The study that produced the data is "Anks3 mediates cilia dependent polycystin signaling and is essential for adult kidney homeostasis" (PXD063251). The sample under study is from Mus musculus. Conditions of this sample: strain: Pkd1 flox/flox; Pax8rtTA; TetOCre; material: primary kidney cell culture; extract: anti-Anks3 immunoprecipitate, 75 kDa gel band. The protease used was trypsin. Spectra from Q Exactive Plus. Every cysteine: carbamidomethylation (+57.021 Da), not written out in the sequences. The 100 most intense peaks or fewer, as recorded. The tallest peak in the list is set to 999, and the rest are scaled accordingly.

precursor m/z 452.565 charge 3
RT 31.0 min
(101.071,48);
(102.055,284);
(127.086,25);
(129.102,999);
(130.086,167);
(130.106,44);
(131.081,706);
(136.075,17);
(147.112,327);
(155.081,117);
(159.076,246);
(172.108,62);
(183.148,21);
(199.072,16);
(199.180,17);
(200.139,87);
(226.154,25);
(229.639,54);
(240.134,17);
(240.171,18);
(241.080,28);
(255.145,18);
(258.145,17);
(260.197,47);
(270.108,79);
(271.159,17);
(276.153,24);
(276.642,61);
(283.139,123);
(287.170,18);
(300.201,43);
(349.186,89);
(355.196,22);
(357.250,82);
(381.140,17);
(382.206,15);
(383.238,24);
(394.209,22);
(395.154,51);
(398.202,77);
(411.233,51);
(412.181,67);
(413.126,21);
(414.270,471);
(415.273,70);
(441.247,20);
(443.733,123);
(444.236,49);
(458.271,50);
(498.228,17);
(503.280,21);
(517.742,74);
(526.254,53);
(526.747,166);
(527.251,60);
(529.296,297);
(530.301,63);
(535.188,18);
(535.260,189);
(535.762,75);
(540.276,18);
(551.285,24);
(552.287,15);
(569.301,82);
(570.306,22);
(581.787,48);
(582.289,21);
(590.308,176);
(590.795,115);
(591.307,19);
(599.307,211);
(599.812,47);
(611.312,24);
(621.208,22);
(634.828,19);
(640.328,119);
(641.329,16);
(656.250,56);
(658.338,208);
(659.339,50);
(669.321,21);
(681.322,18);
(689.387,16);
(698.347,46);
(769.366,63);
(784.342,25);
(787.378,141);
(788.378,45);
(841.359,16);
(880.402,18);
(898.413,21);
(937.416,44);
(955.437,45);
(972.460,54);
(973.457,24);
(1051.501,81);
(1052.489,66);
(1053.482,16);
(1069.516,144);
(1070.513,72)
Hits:
* SAKPGQEEDGPLK (prob. 0.99)
PTMs: none | Molecular formula: C57H94N16O22 | Share of listed intensity explained: 84% | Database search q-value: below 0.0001 | Protein: Transcription initiation factor TFIID subunit 6 (Taf6, Q62311) | Order not fixed by the main ion series: none
Assignments: 101.071 imm Q, 102.055 imm E, 127.086 int(PG-CO), 129.102 y1-H2O, 130.086 y1-NH3, 130.106 y1-H2O 13C, 131.081 a2, 147.112 y1, 155.081 int(PG), 159.076 b2, 200.139 int(AK), 226.154 int(KP), 260.197 y2, 270.108 int(DGP), 276.153 b6-H2O 2+, 276.642 b6-NH3 2+, 283.139 int(PGQ), 287.170 b3, 357.250 y3, 411.233 int(KPGQ), 412.181 int(PGQE), 414.270 y4, 415.273 y4 13C, 441.247 b5, 526.254 y10-H2O 2+, 526.747 y10-NH3 2+, 527.251 y10-NH3 2+ 13C, 529.296 y5, 530.301 y5 13C, 535.260 y10 2+, 535.762 y10 2+ 13C, 551.285 b6-H2O, 552.287 b6-H2O 13C, 569.301 b6, 570.306 b6 13C, 590.308 y11-H2O 2+, 590.795 y11-NH3 2+, 599.307 y11 2+, 599.812 y11 2+ 13C, 634.828 y12 2+, 640.328 y6-H2O, 641.329 y6-H2O 13C, 656.250 int(PGQEED), 658.338 y6, 659.339 y6 13C, 681.322 b7-NH3, 698.347 b7, 769.366 y7-H2O, 787.378 y7, 788.378 y7 13C, 898.413 y8-NH3, 955.437 y9-NH3, 972.460 y9, 973.457 y9 13C, 1051.501 y10-H2O, 1052.489 y10-NH3, 1069.516 y10, 1070.513 y10 13C